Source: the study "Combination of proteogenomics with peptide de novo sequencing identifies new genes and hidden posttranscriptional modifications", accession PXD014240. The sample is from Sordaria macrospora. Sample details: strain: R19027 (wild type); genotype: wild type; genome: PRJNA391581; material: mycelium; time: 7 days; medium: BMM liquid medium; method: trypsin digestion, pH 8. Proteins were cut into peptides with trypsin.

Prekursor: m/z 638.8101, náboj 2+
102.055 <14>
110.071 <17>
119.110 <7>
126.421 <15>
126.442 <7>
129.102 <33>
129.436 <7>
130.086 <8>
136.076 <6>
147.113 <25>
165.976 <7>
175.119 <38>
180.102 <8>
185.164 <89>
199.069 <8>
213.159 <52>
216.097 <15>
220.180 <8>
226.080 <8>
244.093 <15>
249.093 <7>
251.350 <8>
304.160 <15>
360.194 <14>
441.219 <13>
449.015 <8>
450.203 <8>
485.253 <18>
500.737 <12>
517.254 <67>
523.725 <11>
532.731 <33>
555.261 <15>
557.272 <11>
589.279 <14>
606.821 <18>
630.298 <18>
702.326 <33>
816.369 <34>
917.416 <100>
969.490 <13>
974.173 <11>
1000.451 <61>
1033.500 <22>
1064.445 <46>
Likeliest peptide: VIM[Oxidation]TNFNHER
Confidence: 99%
Mods: oxidation on M3; Molecular formula: C54H85N17O17S; Calculated mass: 1275.6030 Da; Error: +2.1 ppm; Matched intensity: 66%; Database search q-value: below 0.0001; Protein match: Cytochrome b5 heme-binding domain-containing protein (SMACR_08743, A0A8S9A0V0); Location: 370-379; Protein's organism: Sordaria macrospora; Observed mass: 1275.606 Da
Fragment annotation:
102.055 <14> = imm. E
110.071 <17> = imm. H
119.110 <7> = unknown
126.421 <15> = unknown
126.442 <7> = unknown
129.102 <33> = unknown
129.436 <7> = unknown
130.086 <8> = unknown
136.076 <6> = unknown
147.113 <25> = unknown
165.976 <7> = unknown
175.119 <38> = y1
180.102 <8> = unknown
185.164 <89> = a2
199.069 <8> = unknown
213.159 <52> = b2
216.097 <15> = int TN
220.180 <8> = unknown
226.080 <8> = unknown
244.093 <15> = unknown
249.093 <7> = unknown
251.350 <8> = unknown
304.160 <15> = y2
360.194 <14> = b3
441.219 <13> = y3
449.015 <8> = unknown
450.203 <8> = y7-H2O²⁺
485.253 <18> = unknown
500.737 <12> = unknown
517.254 <67> = unknown
523.725 <11> = y8-H2O²⁺
532.731 <33> = y8²⁺
555.261 <15> = y4
557.272 <11> = b5-H2O
589.279 <14> = y9²⁺
606.821 <18> = unknown
630.298 <18> = parent-NH3²⁺
702.326 <33> = y5
816.369 <34> = y6
917.416 <100> = y7
969.490 <13> = unknown
974.173 <11> = unknown
1000.451 <61> = y8-CH4SO
1033.500 <22> = unknown
1064.445 <46> = y8